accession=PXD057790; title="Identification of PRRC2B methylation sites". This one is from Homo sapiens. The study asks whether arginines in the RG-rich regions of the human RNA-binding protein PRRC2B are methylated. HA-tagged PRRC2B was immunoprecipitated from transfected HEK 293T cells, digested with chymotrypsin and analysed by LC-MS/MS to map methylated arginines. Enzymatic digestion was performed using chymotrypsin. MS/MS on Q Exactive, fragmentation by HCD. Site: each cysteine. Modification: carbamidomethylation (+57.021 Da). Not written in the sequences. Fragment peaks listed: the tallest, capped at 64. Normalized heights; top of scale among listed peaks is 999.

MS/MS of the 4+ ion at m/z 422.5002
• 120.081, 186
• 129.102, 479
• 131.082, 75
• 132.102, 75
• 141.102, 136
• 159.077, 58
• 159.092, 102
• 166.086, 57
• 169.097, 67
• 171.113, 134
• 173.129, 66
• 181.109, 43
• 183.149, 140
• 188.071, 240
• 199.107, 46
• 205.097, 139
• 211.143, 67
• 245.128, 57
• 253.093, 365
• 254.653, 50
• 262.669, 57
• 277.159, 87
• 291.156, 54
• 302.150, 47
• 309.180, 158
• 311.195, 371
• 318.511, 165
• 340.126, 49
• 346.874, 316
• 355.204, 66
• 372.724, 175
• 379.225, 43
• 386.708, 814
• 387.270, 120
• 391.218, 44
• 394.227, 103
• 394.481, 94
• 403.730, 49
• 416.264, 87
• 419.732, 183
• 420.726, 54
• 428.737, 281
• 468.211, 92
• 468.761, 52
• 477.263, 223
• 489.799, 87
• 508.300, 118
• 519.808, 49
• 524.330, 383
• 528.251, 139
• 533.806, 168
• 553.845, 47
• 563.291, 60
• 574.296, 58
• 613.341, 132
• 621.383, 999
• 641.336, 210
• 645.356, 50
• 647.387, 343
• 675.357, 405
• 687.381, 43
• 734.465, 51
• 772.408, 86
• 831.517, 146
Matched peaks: 132.102 y1 +L | 387.270 y3 +RV | 524.330 y4 +H | 262.669 y4++ | 621.383 y5 +P | 311.195 y5++ | 734.465 y6 +L | 831.517 y7 +P | 416.264 y7++ | 489.799 y8++ +F | 553.845 y9++ +K | 253.093 b2 +HD | 340.126 b3 +S | 291.156 b5++ +KI | 355.204 b6++ +K | 428.737 b7++ +F | 477.263 b8++ +P | 318.511 b8+++ | 533.806 b9++ +L | 563.291 b5-H2O | 419.732 b7-H2O++ | 183.149 int(PL-CO) | 211.143 int(PL) | 245.128 int(FP) | 391.218 int(PHR) | 120.081 Imm-F
Call: HDSKIKFPLPHRVL (99%)
Theoretical neutral mass: 1685.9729 Da
Intensity explained: 46%
Bonds covered: 10 of 13
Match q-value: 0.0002
Precursor neutral mass: 1685.972 Da